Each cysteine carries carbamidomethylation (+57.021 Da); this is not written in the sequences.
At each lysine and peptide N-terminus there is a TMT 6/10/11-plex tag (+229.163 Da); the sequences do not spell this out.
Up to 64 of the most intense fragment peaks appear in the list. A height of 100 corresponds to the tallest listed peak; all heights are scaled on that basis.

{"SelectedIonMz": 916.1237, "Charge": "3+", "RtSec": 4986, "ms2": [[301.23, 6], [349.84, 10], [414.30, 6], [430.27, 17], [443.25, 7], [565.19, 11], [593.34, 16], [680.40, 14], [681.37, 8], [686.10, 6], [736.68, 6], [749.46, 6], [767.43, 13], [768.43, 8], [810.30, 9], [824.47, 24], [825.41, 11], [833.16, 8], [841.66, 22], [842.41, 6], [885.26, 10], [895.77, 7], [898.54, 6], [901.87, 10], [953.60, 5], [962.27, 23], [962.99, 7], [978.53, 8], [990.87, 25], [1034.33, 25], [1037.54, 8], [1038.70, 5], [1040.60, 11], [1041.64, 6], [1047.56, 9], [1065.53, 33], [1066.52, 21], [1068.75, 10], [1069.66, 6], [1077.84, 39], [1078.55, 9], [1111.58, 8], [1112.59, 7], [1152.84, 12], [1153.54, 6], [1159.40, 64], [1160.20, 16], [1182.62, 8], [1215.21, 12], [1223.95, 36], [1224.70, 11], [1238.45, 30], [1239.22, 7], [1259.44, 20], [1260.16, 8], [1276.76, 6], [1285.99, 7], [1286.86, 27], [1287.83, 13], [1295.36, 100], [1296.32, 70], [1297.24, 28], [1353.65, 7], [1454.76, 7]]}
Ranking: {"AEYSSGPGSPLTGNAATEEVRGNPR": "firm"}
Modified residues: only the fixed ones
Molecular formula: C112[13C]4H185N34[15N]O42
Calculated mass: 2745.3521 Da
Precursor mass error: -1.0 ppm
Taxon: Mus musculus
Stretches of unproven order: P7-G8, P10-L11, G13-E18, V20-R21, G22-N23
Matched peaks:
b1: 301.23
y6^2+: 349.84
y7^2+: 414.30
b2: 430.27
y4: 443.25
b3: 593.34
b4: 680.40
y13^2+: 686.10
y14^2+: 736.68
b5-18: 749.46
b5: 767.43
b5 13C: 768.43
b6: 824.47
b6 13C: 825.41
y16^2+: 841.66
y17^2+: 885.26
y19^2+: 962.27
b8: 978.53
y20^2+: 990.87
y21^2+: 1034.33
a9: 1037.54
y9-17: 1040.60
y9-17 13C: 1041.64
b9-18: 1047.56
b9: 1065.53
b9 13C: 1066.52
y22-18^2+: 1068.75
y22^2+: 1077.84
y10-17: 1111.58
y10-17 13C: 1112.59
b21^2+: 1152.84
y23^2+: 1159.40
y11-17: 1182.62
y24^2+: 1223.95
b23^2+: 1238.45
b24^2+: 1286.86
y13-17: 1353.65
y14-17: 1454.76

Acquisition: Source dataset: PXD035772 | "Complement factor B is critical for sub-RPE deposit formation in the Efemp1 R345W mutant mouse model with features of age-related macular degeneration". The material is from Mus musculus. Digestion: trypsin. Data were collected with CID fragmentation on Orbitrap Fusion Lumos. The fragment scans are low resolution (about ±0.5 m/z).